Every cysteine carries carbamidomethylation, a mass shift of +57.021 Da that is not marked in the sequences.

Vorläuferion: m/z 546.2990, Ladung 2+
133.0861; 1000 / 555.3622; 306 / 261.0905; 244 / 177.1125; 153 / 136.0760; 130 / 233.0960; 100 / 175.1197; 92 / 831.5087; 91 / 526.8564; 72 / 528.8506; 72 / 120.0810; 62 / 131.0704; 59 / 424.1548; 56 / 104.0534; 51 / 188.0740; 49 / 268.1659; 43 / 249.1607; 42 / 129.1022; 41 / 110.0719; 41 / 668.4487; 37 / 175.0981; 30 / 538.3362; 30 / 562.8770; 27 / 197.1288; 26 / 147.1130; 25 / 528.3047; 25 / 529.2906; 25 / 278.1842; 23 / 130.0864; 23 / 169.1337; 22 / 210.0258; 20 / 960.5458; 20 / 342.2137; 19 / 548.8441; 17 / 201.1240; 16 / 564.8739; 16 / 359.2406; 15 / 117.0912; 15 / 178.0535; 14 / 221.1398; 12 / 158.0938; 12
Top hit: MEYIPVAIR
Confidence in the match: 99%
Alternatives: nothing close
Theoretical neutral mass: 1090.5845 Da
Mass error: -1.0 ppm
Matched intensity: 40%
Stretches of unproven order: P5-V6, A7-I8
Fragment matches:
y1+ +R	175.1197
y3+ +AI	359.2406
y5+ +PV	555.3622
y5++	278.1842
y6+ +I	668.4487
y7+ +Y	831.5087
y8+ +E	960.5458
b2+ +ME	261.0905
b3+ +Y	424.1548
y1-NH3+	158.0938
y3-NH3+	342.2137
y5-NH3+	538.3362
a2+	233.0960
int(PVA)	268.1659
imm M	104.0534
imm Y	136.0760

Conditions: Taxonomy: Homo sapiens. Sample details: material: ejaculated spermatozoa. The proteins underwent trypsin digestion. Fragmentation = HCD.